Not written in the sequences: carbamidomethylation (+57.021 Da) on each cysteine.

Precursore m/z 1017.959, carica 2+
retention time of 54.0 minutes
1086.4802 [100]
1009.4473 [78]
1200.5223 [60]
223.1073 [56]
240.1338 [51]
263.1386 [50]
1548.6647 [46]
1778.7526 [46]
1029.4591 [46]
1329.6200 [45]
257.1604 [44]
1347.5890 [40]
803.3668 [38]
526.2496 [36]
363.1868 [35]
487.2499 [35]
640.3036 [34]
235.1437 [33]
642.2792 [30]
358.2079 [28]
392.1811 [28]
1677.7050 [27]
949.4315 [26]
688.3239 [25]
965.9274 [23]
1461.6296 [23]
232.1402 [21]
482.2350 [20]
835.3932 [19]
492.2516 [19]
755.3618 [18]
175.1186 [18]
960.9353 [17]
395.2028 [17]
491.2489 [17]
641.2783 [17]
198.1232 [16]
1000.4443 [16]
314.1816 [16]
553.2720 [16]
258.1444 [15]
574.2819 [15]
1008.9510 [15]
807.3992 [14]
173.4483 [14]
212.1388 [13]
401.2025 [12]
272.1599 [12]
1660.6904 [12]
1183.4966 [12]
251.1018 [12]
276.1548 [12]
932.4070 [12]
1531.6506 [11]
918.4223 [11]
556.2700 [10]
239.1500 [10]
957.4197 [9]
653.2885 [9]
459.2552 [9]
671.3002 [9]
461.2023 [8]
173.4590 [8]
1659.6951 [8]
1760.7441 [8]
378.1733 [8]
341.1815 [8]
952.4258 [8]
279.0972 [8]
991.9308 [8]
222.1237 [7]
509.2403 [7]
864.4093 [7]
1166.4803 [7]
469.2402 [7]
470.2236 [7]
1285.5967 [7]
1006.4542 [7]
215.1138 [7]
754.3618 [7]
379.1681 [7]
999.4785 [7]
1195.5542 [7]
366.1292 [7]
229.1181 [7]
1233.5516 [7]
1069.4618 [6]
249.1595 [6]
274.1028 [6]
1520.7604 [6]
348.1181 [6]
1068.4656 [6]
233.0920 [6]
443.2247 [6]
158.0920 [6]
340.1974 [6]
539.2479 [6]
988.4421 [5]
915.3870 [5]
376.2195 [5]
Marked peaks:
158.0920	y1-NH3
175.1186	y1
215.1138	y2-NH3
223.1073	int(YS-CO)
232.1402	y2
233.0920	int(YS-H2O)
239.1500	b2-H2O
240.1338	b2-NH3
251.1018	int(YS)
257.1604	b2
340.1974	b3-H2O
341.1815	b3-NH3
358.2079	b3
378.1733	y3-NH3
395.2028	y3
459.2552	a4
469.2402	b4-H2O
470.2236	b4-NH3
482.2350	y4
487.2499	b4
553.2720	y5
556.2700	b5-H2O
574.2819	b5
640.3036	y6
671.3002	b6-NH3
688.3239	b6
803.3668	y7
807.3992	a7
835.3932	b7
915.3870	y8-NH3
932.4070	y8
949.4315	b8
952.4258	y17-NH3 2+
960.9353	y17 2+
988.4421	b9-H2O
1006.4542	b9
1008.9510	prec-H2O 2+
1009.4473	prec-NH3 2+
1029.4591	y9
1068.4656	y10-H2O
1069.4618	y10-NH3
1086.4802	y10
1183.4966	y11-NH3
1200.5223	y11
1347.5890	y12
1461.6296	y13
1531.6506	y14-NH3
1548.6647	y14
1659.6951	y15-H2O
1660.6904	y15-NH3
1677.7050	y15
1760.7441	y16-H2O
1778.7526	y16
Call: NK(+14.02)TESNFNGPEYSASYGR
Probability: 90%
Not ruled out: none found
Modifications: methylation on K2
Theoretical neutral mass: 2033.9079 Da
Bonds covered: 17 of 17
Protein: Outer membrane autotransporter barrel domain protein (HMPREF0397_1639, D5REK4)
Protein positions: 115-132
Taxon: Fusobacterium nucleatum
Neutral mass: 2033.903 Da
Order taken from the database: none

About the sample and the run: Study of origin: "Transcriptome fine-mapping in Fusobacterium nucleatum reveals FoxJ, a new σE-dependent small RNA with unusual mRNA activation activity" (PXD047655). Material from Fusobacterium nucleatum subsp. nucleatum ATCC 23726 was analysed. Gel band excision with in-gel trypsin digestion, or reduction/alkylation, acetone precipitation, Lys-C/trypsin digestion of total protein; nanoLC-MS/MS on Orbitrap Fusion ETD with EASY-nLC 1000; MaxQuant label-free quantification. Sample conditions: strain: ATCC 23726; material: cells; genome: NZ_CP028109.1. Protease: trypsin. MS/MS on Orbitrap Fusion, fragmentation by HCD.